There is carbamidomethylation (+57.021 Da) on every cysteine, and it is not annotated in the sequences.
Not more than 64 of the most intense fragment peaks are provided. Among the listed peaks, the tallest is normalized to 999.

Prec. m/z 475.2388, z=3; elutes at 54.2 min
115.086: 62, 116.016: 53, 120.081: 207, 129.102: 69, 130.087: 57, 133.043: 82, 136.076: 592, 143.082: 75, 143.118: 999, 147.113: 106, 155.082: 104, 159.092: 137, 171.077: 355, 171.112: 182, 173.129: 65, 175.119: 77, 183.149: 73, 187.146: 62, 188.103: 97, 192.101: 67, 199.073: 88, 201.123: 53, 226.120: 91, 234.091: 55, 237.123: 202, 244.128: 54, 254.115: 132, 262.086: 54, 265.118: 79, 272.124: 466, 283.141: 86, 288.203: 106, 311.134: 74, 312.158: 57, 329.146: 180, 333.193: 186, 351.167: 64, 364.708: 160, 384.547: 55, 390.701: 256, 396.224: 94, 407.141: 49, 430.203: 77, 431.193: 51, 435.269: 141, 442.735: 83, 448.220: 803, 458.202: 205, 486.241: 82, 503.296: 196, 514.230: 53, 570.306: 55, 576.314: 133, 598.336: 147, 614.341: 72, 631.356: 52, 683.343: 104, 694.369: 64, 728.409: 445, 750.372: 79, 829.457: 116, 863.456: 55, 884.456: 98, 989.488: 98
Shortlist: {"GIYTCTPQGIWK": 0.99}
Mods: only the fixed ones
Formula: C65H98N16O18S
Error: -1.4 ppm
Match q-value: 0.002
Order taken from the database: G1-I2, Y3-T4, G9-I10
Labelled peaks: y1 (147.113), y2 (333.193), y4 (503.296), y5 (631.356), y6 (728.409), y6^2 (364.708), y7 (829.457), y8 (989.488), b2 (171.112), y1-18 (129.102), y1-17 (130.087), y8-18^2 (486.241), a2 (143.118), internal PQG (283.141), internal PQGI (396.224), imm C(cam) (133.043), imm Y (136.076), imm W (159.092)

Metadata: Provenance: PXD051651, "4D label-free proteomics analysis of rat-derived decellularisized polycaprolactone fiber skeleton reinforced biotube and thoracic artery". Species: Rattus norvegicus. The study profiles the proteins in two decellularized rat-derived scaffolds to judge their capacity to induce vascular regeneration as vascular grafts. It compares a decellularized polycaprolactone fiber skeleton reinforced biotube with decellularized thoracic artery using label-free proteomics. Peptides were produced with trypsin as the protease. Recorded with HCD fragmentation (instrument: Orbitrap Fusion).